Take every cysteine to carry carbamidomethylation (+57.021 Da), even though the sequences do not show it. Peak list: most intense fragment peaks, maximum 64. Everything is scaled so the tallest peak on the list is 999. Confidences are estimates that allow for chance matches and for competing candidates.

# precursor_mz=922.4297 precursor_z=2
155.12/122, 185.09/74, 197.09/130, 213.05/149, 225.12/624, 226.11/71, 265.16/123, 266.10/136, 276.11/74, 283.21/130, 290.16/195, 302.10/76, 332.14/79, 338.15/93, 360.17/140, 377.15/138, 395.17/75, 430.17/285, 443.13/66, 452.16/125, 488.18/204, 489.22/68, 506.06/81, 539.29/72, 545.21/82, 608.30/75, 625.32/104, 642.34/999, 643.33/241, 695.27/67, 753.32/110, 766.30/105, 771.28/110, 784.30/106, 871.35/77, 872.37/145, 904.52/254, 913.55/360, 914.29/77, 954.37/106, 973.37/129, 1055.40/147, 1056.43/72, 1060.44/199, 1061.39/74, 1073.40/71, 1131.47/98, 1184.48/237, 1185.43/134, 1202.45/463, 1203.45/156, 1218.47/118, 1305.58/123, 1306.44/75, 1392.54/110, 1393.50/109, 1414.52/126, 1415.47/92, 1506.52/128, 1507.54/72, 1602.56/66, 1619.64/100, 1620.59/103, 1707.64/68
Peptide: HSLNSSSASTTEPDFQK[Label:13C(6)15N(2)] (very high)
Modifications: a heavy SILAC label on K17 | Chemical formula: C70[13C]6H118N20[15N]2O31 | Calculated monoisotopic mass: 1842.8475 Da | Precursor error: -1.5 ppm | Bond coverage: 15 of 16 | Protein: Leucine-rich PPR motif-containing protein, mitochondrial (LRPPRC, P42704) | Residues: 1021-1037 | Organism: Homo sapiens | Residues the ladder does not order: H1-S2
Peak labels: y1 155.12 | a2 197.09 | b2 225.12 | y2-H2O 265.16 | y2-NH3 266.10 | y2 283.21 | b3 338.15 | y3 430.17 | b4 452.16 | b5 539.29 | y4 545.21 | b6-H2O 608.30 | y5-NH3 625.32 | y5 642.34 | y5 iso1 643.33 | b7-H2O 695.27 | y6-H2O 753.32 | b8-H2O 766.30 | y6 771.28 | b8 784.30 | b9 871.35 | y7 872.37 | precursor-H2O 2+ 913.55 | b10-H2O 954.37 | y8 973.37 | b11-H2O 1055.40 | y9 1060.44 | y9 iso1 1061.39 | b11 1073.40 | y10 1131.47 | b12-H2O 1184.48 | b12 1202.45 | b12 iso1 1203.45 | y11 1218.47 | y12 1305.58 | y12 iso1 1306.44 | y13 1392.54 | y13 iso1 1393.50 | b14 1414.52 | b14 iso1 1415.47 | y14 1506.52 | y14 iso1 1507.54 | y15-NH3 1602.56 | y15 1619.64 | y15 iso1 1620.59

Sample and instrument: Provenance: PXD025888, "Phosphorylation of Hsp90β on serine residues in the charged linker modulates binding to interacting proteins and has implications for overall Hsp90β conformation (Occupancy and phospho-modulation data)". The material is from Homo sapiens. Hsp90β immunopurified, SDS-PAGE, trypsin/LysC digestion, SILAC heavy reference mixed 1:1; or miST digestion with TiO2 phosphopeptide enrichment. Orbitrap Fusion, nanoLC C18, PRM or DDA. Instrument: Orbitrap Fusion. MS2 resolution: low (0.5 m/z tolerance).